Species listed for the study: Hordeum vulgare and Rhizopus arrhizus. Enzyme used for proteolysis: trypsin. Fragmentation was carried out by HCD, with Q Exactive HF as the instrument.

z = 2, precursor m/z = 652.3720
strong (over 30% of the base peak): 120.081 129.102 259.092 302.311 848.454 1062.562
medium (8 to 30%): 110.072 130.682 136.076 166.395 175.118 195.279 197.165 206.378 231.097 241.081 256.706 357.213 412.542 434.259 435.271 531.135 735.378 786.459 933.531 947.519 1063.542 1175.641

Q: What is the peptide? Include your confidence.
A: KLDVLANDIFR
Est. probability: 0.99

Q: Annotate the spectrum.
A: 1062.562: y9, 120.081: immonium F, 848.454: y7, 947.519: y8, 735.378: y6, 1175.641: y10, 435.271: y3, 357.213: b3, 175.118: y1